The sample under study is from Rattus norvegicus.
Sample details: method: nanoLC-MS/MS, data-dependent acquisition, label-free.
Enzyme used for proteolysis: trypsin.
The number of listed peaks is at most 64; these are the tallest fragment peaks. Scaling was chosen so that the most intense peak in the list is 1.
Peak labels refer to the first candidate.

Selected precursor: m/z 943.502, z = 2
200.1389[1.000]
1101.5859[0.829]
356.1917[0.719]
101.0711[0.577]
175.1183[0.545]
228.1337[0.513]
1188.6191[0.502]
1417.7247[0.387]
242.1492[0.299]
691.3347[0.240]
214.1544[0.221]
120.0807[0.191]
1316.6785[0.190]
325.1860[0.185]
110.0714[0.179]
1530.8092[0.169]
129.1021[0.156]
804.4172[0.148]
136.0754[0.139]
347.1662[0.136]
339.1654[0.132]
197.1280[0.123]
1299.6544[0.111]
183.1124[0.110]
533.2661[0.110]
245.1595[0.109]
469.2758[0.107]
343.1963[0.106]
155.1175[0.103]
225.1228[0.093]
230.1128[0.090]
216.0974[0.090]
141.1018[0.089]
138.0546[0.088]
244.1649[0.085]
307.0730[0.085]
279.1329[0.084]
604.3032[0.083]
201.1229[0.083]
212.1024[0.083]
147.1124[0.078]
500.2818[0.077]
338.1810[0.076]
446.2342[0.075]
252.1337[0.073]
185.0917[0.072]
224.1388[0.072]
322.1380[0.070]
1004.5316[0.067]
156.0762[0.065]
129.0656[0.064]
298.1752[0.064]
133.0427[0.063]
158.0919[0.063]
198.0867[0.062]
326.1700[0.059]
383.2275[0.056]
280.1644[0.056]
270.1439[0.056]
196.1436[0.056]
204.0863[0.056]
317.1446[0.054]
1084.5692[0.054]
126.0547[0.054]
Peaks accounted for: y1 +R at 175.1183 | y3 +GD at 347.1662 | y4 +V at 446.2342 | y5 +S at 533.2661 | y6 +A at 604.3032 | y7 +S at 691.3347 | y8 +L at 804.4172 | y10 +SL at 1004.5316 | y11 +P at 1101.5859 | y12 +S at 1188.6191 | y13 +Q at 1316.6785 | y14 +T at 1417.7247 | y15 +L at 1530.8092 | b2 +NI at 228.1337 | b3 +Q at 356.1917 | b4 +L at 469.2758 | y1-NH3 at 158.0919 | y11-NH3 at 1084.5692 | y13-NH3 at 1299.6544 | b3-H2O at 338.1810 | b3-NH3 at 339.1654 | a2 at 200.1389 | SL-H2O internal at 183.1124 | SP internal at 185.0917 | QS-H2O internal at 198.0867 | SL internal at 201.1229 | TQ-H2O internal at 212.1024 | IQ-CO internal at 214.1544 | QS internal at 216.0974 | TQ internal at 230.1128 | IQ internal at 242.1492 | PSL-H2O internal at 280.1644 | PSL internal at 298.1752 | TQS internal at 317.1446 | QLT-H2O internal at 325.1860 | QLT internal at 343.1963 | immonium Q at 101.0711
Best hit: NIQLTQSPSLLSASVGDR [99%]
Elemental formula: C79H136N24O29
Theoretical neutral mass: 1884.9905 Da
Matched intensity: 78%
Bonds covered: 14 of 17
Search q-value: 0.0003
From protein: Ig-like domain-containing protein (ENSRNOG00000069193, A0A8I5ZN60)
Residues: 21-38
Protein's organism: Rattus norvegicus
Neutral mass: 1884.989 Da
Order not fixed by the main ion series: N1-I2, S9-L10, G16-D17